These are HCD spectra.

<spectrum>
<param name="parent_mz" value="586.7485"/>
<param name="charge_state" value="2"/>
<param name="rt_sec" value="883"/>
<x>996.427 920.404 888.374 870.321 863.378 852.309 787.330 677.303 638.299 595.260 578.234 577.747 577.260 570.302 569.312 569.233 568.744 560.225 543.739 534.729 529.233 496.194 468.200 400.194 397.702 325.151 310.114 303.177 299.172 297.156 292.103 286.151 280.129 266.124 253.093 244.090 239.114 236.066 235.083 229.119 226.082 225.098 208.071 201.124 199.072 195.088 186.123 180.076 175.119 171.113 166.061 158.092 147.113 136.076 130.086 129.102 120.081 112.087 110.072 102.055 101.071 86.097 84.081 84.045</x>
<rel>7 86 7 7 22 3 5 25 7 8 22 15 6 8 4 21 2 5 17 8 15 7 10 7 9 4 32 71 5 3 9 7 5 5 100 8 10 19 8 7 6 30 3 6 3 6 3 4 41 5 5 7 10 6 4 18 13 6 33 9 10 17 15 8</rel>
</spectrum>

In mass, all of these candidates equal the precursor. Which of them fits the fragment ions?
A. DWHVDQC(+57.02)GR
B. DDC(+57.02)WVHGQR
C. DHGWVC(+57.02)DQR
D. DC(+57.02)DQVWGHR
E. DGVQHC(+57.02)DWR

Candidate C. Counting the matched b and y ions gives 2 for A, 4 for B, 12 for C, 2 for D and 2 for E.

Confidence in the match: 0.99
Identified fragments:
84.045,imm. Q-NH3
101.071,imm. Q
110.072,imm. H
112.087,imm. R-NH3
158.092,y1-NH3
175.119,y1
195.088,internal HG
225.098,a2
235.083,b2-H2O
244.090,internal DQ
253.093,b2
286.151,y2-NH3
292.103,b3-H2O
303.177,y2
310.114,b3
400.194,y3-H2O
468.200,a4
496.194,b4
529.233,y8(2+)
560.225,y4-H2O
577.747,prec-H2O(2+)
578.234,y4
595.260,b5
677.303,y5
852.309,b7-H2O
863.378,y6
870.321,b7
920.404,y7